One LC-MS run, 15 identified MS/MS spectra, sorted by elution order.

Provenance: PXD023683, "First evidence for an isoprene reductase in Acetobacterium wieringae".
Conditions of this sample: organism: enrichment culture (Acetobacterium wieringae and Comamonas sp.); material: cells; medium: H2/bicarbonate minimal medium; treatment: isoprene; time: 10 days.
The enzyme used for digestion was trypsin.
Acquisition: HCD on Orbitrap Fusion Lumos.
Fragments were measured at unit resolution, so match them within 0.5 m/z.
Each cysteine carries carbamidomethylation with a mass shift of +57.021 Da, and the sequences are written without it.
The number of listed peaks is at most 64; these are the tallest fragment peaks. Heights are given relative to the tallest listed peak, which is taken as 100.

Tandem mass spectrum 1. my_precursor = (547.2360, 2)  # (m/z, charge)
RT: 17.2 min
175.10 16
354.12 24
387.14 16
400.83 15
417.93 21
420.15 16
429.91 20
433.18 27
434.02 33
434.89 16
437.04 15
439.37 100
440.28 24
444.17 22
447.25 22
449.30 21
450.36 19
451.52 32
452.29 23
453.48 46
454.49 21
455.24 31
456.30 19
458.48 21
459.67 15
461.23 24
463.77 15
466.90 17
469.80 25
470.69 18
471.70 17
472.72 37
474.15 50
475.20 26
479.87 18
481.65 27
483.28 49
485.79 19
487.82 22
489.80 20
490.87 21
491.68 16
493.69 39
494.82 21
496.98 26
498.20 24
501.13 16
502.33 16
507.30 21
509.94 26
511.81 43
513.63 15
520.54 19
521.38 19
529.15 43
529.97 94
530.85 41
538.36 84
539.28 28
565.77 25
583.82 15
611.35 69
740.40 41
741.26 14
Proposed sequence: TDHEHSPDR
Confidence in the match: high, 99%
Matched intensity: 26%; Bonds covered: 6 of 8
Identified fragments: 175.10 [y1]; 354.12 [b3]; 387.14 [y3]; 439.37 [y7^2]; 474.15 [y4]; 483.28 [b4]; 538.36 [precursor-18^2]; 611.35 [y5]; 740.40 [y6]; 741.26 [y6 iso1]

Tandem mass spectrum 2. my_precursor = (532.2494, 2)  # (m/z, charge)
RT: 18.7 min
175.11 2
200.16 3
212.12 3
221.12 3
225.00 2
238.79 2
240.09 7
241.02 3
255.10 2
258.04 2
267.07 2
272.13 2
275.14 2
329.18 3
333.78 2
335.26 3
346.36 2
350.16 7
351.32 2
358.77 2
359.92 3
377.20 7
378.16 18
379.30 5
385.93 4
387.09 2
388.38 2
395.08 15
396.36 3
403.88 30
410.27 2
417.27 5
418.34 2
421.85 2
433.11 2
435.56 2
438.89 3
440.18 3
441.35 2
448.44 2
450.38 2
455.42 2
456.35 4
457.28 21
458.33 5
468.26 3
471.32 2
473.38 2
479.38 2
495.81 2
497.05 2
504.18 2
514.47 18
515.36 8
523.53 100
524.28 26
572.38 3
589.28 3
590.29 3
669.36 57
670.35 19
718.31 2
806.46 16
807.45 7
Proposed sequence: QEHPDQGPR
Confidence in the match: high, 99%
Matched intensity: 68%; Bonds covered: 7 of 8
Identified fragments: 175.11 [y1]; 240.09 [b2-18]; 258.04 [b2]; 329.18 [y3]; 377.20 [b3-18]; 378.16 [b3-17]; 379.30 [b3-17 iso1]; 395.08 [b3]; 403.88 [y7^2]; 457.28 [y4]; 458.33 [y4 iso1]; 468.26 [y8^2]; 523.53 [precursor-18^2]; 572.38 [y5]; 589.28 [b5-18]; 669.36 [y6]; 670.35 [y6 iso1]; 806.46 [y7]; 807.45 [y7 iso1]

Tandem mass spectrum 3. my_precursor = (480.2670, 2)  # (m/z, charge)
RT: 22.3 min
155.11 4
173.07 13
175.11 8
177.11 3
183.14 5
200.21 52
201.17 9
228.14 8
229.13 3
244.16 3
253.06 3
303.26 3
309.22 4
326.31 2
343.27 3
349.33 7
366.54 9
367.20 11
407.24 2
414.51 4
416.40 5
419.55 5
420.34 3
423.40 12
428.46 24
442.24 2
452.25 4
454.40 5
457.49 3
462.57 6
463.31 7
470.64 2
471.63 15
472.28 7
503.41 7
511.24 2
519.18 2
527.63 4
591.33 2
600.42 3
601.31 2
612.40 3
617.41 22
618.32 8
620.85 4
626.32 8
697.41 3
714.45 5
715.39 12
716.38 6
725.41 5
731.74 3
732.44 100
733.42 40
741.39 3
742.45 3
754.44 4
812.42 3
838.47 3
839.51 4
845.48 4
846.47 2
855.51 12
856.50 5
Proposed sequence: NIDNSIKR
Confidence in the match: high, 99%
Matched intensity: 58%; Bonds covered: 7 of 7
Identified fragments: 175.11 [y1]; 200.21 [a2]; 228.14 [b2]; 303.26 [y2]; 343.27 [b3]; 416.40 [y3]; 423.40 [y7^2]; 471.63 [precursor-18^2]; 503.41 [y4]; 600.42 [y5-17]; 617.41 [y5]; 618.32 [y5 iso1]; 714.45 [y6-18]; 715.39 [y6-17]; 716.38 [y6-17 iso1]; 732.44 [y6]; 733.42 [y6 iso1]; 845.48 [y7]; 846.47 [y7 iso1]

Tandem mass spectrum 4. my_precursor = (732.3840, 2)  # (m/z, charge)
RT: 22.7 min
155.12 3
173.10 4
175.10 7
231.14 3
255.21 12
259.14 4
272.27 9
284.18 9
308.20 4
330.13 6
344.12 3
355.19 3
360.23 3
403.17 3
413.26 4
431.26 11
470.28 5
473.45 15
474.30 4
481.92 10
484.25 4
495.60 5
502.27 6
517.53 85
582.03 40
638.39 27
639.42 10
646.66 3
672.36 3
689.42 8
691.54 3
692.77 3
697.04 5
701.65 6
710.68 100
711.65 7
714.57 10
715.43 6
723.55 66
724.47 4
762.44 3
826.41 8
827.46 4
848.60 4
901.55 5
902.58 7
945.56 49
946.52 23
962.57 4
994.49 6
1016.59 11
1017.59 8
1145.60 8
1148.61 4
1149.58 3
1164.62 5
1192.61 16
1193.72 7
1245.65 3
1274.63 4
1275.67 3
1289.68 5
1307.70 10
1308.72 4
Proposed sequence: ATEEAPARPAPTPR
Confidence in the match: high, 99%
Matched intensity: 66%; Bonds covered: 9 of 13
Identified fragments: 155.12 [b2-18]; 173.10 [b2]; 175.10 [y1]; 255.21 [y2-17]; 272.27 [y2]; 284.18 [b3-18]; 355.19 [y3-18]; 403.17 [a4]; 413.26 [b4-18]; 431.26 [b4]; 470.28 [y4]; 481.92 [y9^2]; 484.25 [b5-18]; 502.27 [b5]; 517.53 [y10^2]; 582.03 [y11^2]; 638.39 [y6]; 639.42 [y6 iso1]; 697.04 [y13^2]; 723.55 [precursor-18^2]; 826.41 [b8]; 827.46 [b8 iso1]; 945.56 [y9-17]; 946.52 [y9-17 iso1]; 962.57 [y9]; 994.49 [b10]; 1016.59 [y10-17]; 1017.59 [y10-17 iso1]; 1145.60 [y11-17]; 1164.62 [a12]; 1192.61 [b12]; 1193.72 [b12 iso1]; 1274.63 [y12-17]; 1275.67 [y12-17 iso1]; 1289.68 [b13]

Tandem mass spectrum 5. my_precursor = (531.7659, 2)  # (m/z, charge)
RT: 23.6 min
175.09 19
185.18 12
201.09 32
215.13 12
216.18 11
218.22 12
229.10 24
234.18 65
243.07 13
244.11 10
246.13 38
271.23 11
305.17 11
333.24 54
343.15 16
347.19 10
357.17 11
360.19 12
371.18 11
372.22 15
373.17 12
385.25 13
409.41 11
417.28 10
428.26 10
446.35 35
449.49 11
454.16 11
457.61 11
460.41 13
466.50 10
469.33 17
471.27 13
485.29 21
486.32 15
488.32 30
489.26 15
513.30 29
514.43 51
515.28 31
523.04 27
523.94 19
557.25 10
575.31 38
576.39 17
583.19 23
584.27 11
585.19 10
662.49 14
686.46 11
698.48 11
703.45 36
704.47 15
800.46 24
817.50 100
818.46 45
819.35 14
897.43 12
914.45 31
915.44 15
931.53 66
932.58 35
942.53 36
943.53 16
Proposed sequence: MNNQEIVSK
Confidence in the match: high, 99%
Matched intensity: 51%; Bonds covered: 7 of 8
Identified fragments: 218.22 [a2]; 229.10 [b2-17]; 234.18 [y2]; 246.13 [b2]; 333.24 [y3]; 343.15 [b3-17]; 360.19 [b3]; 409.41 [y7^2]; 446.35 [y4]; 466.50 [y8^2]; 488.32 [b4]; 523.04 [precursor-18^2]; 575.31 [y5]; 576.39 [y5 iso1]; 703.45 [y6]; 704.47 [y6 iso1]; 800.46 [y7-17]; 817.50 [y7]; 818.46 [y7 iso1]; 931.53 [y8]; 932.58 [y8 iso1]

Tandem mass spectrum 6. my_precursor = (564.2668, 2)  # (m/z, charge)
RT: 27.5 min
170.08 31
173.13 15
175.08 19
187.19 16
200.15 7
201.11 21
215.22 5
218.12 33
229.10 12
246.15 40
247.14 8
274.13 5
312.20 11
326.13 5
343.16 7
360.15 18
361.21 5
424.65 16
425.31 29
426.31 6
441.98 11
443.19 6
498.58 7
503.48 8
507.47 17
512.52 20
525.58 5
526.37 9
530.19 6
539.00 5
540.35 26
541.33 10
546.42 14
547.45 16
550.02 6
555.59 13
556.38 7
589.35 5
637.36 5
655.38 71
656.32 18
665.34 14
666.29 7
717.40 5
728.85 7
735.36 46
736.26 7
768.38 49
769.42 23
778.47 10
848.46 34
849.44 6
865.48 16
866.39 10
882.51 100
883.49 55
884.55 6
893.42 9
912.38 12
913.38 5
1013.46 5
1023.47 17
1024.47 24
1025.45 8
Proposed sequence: NMNIDDLHR
Confidence in the match: high, 99%
Matched intensity: 57%; Bonds covered: 8 of 8
Identified fragments: 175.08 [y1]; 218.12 [a2]; 229.10 [b2-17]; 246.15 [b2]; 312.20 [y2]; 343.16 [b3-17]; 360.15 [b3]; 361.21 [b3 iso1]; 425.31 [y3]; 426.31 [y3 iso1]; 441.98 [y7^2]; 507.47 [y8^2]; 540.35 [y4]; 541.33 [y4 iso1]; 555.59 [precursor-18^2]; 637.36 [y5-18]; 655.38 [y5]; 656.32 [y5 iso1]; 768.38 [y6]; 769.42 [y6 iso1]; 865.48 [y7-17]; 866.39 [y7-17 iso1]; 882.51 [y7]; 883.49 [y7 iso1]; 1013.46 [y8]

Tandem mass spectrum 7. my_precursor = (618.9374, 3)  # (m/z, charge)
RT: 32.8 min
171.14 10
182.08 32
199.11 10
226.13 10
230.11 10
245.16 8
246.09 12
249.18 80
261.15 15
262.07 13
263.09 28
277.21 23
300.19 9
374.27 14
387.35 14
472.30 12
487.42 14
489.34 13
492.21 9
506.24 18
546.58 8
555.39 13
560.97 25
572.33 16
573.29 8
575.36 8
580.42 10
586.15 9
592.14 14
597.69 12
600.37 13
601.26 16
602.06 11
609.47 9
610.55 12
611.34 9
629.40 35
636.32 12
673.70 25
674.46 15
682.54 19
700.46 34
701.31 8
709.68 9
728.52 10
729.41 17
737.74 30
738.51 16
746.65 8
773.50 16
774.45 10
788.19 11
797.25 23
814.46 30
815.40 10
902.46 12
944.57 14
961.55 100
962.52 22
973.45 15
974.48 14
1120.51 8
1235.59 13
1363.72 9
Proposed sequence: DM[Oxidation]TQQDFAEHFDLNK
Confidence in the match: high, 99%
Matched intensity: 30%; Bonds covered: 12 of 14
Identified fragments: 245.16 [b2-18 or y4^2]; 261.15 [y2]; 263.09 [b2]; 374.27 [y3]; 387.35 [y6^2]; 472.30 [y4-17]; 487.42 [y8^2]; 489.34 [y4]; 492.21 [b4]; 560.97 [y9^2]; 601.26 [b10-18^2]; 610.55 [b10^2]; 636.32 [y5]; 682.54 [y11^2]; 746.65 [y12^2]; 773.50 [y6]; 774.45 [y6 iso1]; 797.25 [y13^2]; 902.46 [y7]; 973.45 [y8]; 1120.51 [y9]; 1235.59 [y10]; 1363.72 [y11]

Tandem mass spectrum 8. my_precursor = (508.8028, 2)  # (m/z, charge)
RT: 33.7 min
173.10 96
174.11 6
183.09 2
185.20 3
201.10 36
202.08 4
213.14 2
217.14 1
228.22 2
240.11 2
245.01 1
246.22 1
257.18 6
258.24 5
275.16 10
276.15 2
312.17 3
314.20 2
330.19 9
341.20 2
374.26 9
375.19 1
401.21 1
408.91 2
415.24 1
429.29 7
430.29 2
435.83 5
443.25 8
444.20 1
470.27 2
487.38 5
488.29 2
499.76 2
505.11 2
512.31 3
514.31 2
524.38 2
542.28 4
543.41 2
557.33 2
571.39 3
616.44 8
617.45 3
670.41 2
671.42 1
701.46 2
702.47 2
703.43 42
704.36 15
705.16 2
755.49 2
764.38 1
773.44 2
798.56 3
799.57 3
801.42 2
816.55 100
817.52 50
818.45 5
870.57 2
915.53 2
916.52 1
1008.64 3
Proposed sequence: TVLSELVQK
Confidence in the match: high, 99%
Matched intensity: 77%; Bonds covered: 7 of 8
Identified fragments: 173.10 [a2]; 201.10 [b2]; 257.18 [y2-18]; 275.16 [y2]; 314.20 [b3]; 374.26 [y3]; 375.19 [y3 iso1]; 408.91 [y7^2]; 487.38 [y4]; 488.29 [y4 iso1]; 512.31 [b5-18]; 616.44 [y5]; 617.45 [y5 iso1]; 703.43 [y6]; 704.36 [y6 iso1]; 798.56 [y7-18]; 816.55 [y7]; 817.52 [y7 iso1]; 915.53 [y8]; 916.52 [y8 iso1]

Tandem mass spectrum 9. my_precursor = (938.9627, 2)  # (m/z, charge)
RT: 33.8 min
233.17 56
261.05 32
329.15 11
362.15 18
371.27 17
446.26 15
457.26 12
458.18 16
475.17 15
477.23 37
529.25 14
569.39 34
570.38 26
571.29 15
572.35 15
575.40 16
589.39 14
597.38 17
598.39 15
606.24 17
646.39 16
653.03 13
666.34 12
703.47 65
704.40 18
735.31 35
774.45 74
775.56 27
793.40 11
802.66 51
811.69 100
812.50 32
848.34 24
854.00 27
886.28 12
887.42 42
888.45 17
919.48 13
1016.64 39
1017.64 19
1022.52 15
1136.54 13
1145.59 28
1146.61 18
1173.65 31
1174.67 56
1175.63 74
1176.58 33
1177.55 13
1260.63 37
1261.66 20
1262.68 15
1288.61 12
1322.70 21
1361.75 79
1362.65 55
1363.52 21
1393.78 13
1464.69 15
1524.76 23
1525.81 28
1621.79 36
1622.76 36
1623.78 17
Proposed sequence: VGVPYTDEEIAGAEEAVK
Confidence in the match: high, 99%
Matched intensity: 47%; Bonds covered: 12 of 17
Identified fragments: 446.26 [y4]; 575.40 [y5]; 589.39 [a6]; 646.39 [y6]; 703.47 [y7]; 774.45 [y8]; 775.56 [y8 iso1]; 811.69 [y15^2]; 887.42 [y9]; 888.45 [y9 iso1]; 1016.64 [y10]; 1017.64 [y10 iso1]; 1145.59 [y11]; 1146.61 [y11 iso1]; 1174.67 [b11]; 1260.63 [y12]; 1261.66 [y12 iso1]; 1361.75 [y13]; 1362.65 [y13 iso1]; 1524.76 [y14]; 1621.79 [y15]; 1622.76 [y15 iso1]

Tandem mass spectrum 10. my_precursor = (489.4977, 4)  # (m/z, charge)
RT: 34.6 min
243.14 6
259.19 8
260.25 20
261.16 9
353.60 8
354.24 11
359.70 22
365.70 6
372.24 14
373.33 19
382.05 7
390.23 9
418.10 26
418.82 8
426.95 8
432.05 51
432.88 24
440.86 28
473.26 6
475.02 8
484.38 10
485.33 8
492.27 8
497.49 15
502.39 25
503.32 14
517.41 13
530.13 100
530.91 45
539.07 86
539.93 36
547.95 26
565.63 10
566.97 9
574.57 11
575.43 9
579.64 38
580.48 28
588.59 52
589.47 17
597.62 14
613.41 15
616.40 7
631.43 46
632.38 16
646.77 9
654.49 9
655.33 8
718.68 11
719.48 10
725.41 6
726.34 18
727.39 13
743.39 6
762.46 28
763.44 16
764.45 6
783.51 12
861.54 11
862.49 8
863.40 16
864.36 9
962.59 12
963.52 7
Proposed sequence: QQHDYAHITVMEELIK
Confidence in the match: high, 99%
Matched intensity: 38%; Bonds covered: 9 of 15
Identified fragments: 243.14 [y2-17]; 260.25 [y2]; 372.24 [b6^2]; 373.33 [y3]; 382.05 [y6^2]; 440.86 [b7^2]; 484.38 [y4-18]; 492.27 [b4-17]; 497.49 [b8^2]; 502.39 [y4]; 547.95 [b9^2]; 588.59 [b10-18^2]; 597.62 [b10^2]; 613.41 [y5-18]; 631.43 [y5]; 632.38 [y5 iso1]; 725.41 [b6-18]; 726.34 [b6-17]; 743.39 [b6]; 762.46 [y6]; 763.44 [y6 iso1]; 861.54 [y7]; 863.40 [b7-17]; 864.36 [b7-17 iso1]; 962.59 [y8]; 963.52 [y8 iso1]

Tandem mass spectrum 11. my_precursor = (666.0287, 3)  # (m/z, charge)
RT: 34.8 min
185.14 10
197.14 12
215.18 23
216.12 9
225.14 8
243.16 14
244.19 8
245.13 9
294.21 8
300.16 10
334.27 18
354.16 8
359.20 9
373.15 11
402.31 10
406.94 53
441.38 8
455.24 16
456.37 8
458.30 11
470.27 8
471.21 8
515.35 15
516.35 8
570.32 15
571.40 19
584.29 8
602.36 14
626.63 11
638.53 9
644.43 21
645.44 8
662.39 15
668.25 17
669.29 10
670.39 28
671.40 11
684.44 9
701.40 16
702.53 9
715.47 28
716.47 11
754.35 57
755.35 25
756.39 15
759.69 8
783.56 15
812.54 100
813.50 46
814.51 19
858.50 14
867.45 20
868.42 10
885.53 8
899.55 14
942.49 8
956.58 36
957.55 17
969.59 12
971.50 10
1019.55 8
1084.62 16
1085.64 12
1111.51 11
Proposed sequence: DKDVIVIEGAGSPAEINLR
Confidence in the match: high, 99%
Matched intensity: 47%; Bonds covered: 14 of 18
Identified fragments: 359.20 [b3]; 402.31 [y3]; 406.94 [y7^2]; 458.30 [b4]; 515.35 [y4]; 571.40 [b5]; 644.43 [y5]; 645.44 [y5 iso1]; 670.39 [b6]; 671.40 [b6 iso1]; 715.47 [y6]; 716.47 [y6 iso1]; 783.56 [b7]; 812.54 [y7]; 813.50 [y7 iso1]; 899.55 [y8]; 956.58 [y9]; 957.55 [y9 iso1]; 969.59 [b9]; 1084.62 [y11]; 1085.64 [y11 iso1]

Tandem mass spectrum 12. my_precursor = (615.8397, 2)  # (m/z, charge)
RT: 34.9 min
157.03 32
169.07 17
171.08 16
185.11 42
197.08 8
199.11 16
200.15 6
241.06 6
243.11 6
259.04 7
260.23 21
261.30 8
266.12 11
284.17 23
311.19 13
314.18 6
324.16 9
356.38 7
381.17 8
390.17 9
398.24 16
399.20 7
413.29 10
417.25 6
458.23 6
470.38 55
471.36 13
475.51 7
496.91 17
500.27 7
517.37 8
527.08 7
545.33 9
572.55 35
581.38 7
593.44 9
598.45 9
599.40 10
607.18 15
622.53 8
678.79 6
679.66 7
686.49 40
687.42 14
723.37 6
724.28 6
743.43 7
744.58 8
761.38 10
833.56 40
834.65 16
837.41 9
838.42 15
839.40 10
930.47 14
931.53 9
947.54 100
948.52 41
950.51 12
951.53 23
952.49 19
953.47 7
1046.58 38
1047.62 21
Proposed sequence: SPVNFSEPLLK
Confidence in the match: high, 99%
Matched intensity: 67%; Bonds covered: 8 of 10
Identified fragments: 157.03 [a2]; 185.11 [b2]; 243.11 [y2-17]; 260.23 [y2]; 266.12 [b3-18]; 284.17 [b3]; 356.38 [y3-17]; 381.17 [b4-17]; 398.24 [b4]; 417.25 [y7^2]; 470.38 [y4]; 471.36 [y4 iso1]; 517.37 [a5]; 545.33 [b5]; 572.55 [y10^2]; 581.38 [y5-18]; 599.40 [y5]; 607.18 [precursor-18^2]; 686.49 [y6]; 687.42 [y6 iso1]; 743.43 [b7-18]; 761.38 [b7]; 833.56 [y7]; 834.65 [y7 iso1]; 930.47 [y8-17]; 931.53 [y8-17 iso1]; 947.54 [y8]; 948.52 [y8 iso1]; 1046.58 [y9]; 1047.62 [y9 iso1]

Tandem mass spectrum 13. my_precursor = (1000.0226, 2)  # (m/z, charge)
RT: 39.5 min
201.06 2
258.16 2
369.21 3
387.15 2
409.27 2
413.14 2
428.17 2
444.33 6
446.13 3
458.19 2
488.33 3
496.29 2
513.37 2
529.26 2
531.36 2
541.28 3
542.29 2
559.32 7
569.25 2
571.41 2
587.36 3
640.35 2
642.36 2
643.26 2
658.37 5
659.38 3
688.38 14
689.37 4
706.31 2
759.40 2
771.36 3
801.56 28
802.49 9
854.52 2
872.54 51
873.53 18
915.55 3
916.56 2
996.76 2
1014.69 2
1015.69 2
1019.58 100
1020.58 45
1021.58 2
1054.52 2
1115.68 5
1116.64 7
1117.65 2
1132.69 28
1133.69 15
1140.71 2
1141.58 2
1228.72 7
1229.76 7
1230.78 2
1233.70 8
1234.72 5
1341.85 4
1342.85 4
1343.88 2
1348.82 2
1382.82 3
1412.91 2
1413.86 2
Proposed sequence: AEGEAEAIITVQEAVANGVK
Confidence in the match: fairly high, 85%
Matched intensity: 9%; Bonds covered: 8 of 19
Identified fragments: 201.06 [b2]; 258.16 [b3]; 369.21 [b4-18]; 387.15 [b4]; 458.19 [b5]; 488.33 [y5]; 559.32 [a6]; 569.25 [b6-18]; 771.36 [b8]; 915.55 [y9]; 996.76 [y10-18]; 1115.68 [y11]; 1228.72 [y12]

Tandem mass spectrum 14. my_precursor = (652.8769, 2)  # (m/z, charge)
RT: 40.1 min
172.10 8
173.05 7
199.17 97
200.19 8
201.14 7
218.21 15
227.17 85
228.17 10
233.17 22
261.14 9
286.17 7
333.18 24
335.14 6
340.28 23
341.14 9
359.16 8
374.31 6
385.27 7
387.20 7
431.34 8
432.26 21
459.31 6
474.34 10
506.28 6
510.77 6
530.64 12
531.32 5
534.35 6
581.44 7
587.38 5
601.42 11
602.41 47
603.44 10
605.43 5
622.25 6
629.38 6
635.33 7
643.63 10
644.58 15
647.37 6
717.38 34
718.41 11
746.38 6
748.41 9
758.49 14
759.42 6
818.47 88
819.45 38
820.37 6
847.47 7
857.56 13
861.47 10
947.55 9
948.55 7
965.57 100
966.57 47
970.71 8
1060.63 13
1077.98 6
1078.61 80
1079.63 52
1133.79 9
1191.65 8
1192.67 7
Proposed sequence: LLLFTDGLVDAK
Confidence in the match: high, 99%
Matched intensity: 72%; Bonds covered: 9 of 11
Identified fragments: 199.17 [a2]; 218.21 [y2]; 227.17 [b2]; 333.18 [y3]; 340.28 [b3]; 359.16 [y7^2]; 432.26 [y4]; 459.31 [a4]; 474.34 [y9-18^2]; 587.38 [y11-18^2]; 602.41 [y6]; 603.44 [y6 iso1]; 717.38 [y7]; 718.41 [y7 iso1]; 818.47 [y8]; 819.45 [y8 iso1]; 947.55 [y9-18]; 965.57 [y9]; 966.57 [y9 iso1]; 1060.63 [y10-18]; 1078.61 [y10]; 1079.63 [y10 iso1]; 1191.65 [y11]; 1192.67 [y11 iso1]

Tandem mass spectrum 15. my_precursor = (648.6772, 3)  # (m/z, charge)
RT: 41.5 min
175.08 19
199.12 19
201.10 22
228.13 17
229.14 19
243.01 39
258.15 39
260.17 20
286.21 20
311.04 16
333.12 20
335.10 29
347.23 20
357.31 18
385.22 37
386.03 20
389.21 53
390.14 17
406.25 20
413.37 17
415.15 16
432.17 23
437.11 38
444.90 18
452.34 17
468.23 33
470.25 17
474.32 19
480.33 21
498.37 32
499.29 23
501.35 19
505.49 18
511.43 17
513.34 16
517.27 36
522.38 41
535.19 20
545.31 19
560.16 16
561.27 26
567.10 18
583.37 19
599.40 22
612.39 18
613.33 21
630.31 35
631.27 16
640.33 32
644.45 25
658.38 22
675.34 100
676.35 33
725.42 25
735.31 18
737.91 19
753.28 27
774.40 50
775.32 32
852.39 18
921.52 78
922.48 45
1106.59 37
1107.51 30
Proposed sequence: AAIELLGGIGQFVNEQER
Confidence in the match: high, 99%
Matched intensity: 39%; Bonds covered: 10 of 17
Identified fragments: 175.08 [y1]; 228.13 [a3]; 286.21 [y2-18]; 385.22 [b4]; 432.17 [y3]; 480.33 [b5-18]; 498.37 [b5]; 561.27 [y4]; 583.37 [a6]; 658.38 [y12-18^2 or y5-17]; 675.34 [y5]; 676.35 [y5 iso1]; 725.42 [b8]; 774.40 [y6]; 775.32 [y6 iso1]; 921.52 [y7]; 922.48 [y7 iso1]; 1106.59 [y9]; 1107.51 [y9 iso1]